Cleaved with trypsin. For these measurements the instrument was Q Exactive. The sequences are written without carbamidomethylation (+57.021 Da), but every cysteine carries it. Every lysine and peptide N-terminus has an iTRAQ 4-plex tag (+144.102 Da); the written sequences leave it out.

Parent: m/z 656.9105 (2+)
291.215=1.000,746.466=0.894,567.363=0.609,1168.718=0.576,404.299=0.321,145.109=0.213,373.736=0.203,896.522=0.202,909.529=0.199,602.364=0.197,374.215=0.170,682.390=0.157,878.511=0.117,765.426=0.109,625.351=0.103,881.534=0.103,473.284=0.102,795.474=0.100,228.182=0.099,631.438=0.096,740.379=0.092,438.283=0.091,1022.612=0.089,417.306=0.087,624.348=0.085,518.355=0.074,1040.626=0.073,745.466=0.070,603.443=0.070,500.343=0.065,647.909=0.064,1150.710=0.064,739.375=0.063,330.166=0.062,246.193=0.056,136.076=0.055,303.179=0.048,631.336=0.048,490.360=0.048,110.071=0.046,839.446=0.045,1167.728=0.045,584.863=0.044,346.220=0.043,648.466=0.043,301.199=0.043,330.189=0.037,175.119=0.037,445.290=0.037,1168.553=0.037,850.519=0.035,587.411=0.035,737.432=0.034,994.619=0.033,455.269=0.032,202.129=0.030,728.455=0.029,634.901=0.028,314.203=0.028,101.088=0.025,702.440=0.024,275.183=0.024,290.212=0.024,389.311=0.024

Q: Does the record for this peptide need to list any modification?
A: Modifications to report: none.

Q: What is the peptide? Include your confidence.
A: KTLDYLK (highly likely); alternatively KTLDYIK (less likely)
Mass alone cannot separate the I and L versions.

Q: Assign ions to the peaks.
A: {"136.076": "immonium Y", "145.109": "whole tag", "291.215": "y1", "330.166": "internal TLD", "373.736": "b4++", "389.311": "a1", "404.299": "y2", "417.306": "b1", "455.269": "b5++", "490.360": "a2", "500.343": "b2-H2O", "518.355": "b2", "567.363": "y3", "603.443": "a3", "631.438": "b3", "647.909": "prec-H2O++", "682.390": "y4", "728.455": "b4-H2O", "746.466": "b4", "795.474": "y5", "878.511": "y6-H2O", "881.534": "a5", "896.522": "y6", "909.529": "b5", "994.619": "a6", "1022.612": "b6"}

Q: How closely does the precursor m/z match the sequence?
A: Since the calculated m/z is 656.9137, the error works out to -4.8 ppm.

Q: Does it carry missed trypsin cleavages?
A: 1 found, after K1.